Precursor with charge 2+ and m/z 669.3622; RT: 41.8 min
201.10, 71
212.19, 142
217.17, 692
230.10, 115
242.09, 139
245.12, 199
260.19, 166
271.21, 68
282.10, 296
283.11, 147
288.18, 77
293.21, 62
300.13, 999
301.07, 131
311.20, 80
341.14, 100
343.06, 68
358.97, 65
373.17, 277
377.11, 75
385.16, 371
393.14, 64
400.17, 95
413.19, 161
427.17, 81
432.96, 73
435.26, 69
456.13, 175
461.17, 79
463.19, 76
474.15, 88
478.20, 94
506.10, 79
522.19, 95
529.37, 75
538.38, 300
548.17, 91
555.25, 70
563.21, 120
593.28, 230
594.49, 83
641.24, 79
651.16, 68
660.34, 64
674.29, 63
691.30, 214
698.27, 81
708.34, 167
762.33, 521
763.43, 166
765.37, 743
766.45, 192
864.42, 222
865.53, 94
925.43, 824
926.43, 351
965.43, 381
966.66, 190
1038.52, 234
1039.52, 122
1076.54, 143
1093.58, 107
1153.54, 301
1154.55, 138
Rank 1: MLQTVGN(deam)GYLLK 0.95
Modified residues: deamidation on N7 | Chemical formula: C60H100N14O18S | Theoretical neutral mass: 1336.7061 Da | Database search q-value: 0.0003 | Protein: Kanosamine-6-phosphate phosphatase (ntdB, O07565) | Neutral mass: 1336.710 Da
Assignments:
ion	m/z
a2	217.17
y2-H2O	242.09
b2	245.12
y2	260.19
b3 or y3	373.17
y8²⁺	432.96
b4-H2O	456.13
b4	474.15
y10-H2O²⁺	538.38
b5-H2O	555.25
y5	593.28
precursor-H2O²⁺	660.34
y6-NH3	691.30
y6	708.34
y7	765.37
y7 iso1	766.45
y8	864.42
y8 iso1	865.53
y9 or b9	965.43
y10-NH3	1076.54
y10	1093.58

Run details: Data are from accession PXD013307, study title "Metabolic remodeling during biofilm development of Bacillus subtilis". The sample analysed here came from Bacillus subtilis subsp. subtilis NCIB 3610 = ATCC 6051 = DSM 10. Cell pellets lysed in 6 M guanidine HCl with heating, methanol precipitation, reduction/alkylation (TCEP/CAA) in urea, overnight trypsin digestion, Strata-X desalting; peptides analysed by nanoLC-MS/MS on Orbitrap instruments. Recorded for this sample: strain: NCIB 3610; material: pellicle biofilm cells; time: 32 h. The proteins underwent trypsin digestion. Fragmented using HCD. Expect fragment mass errors of up to 0.5 m/z.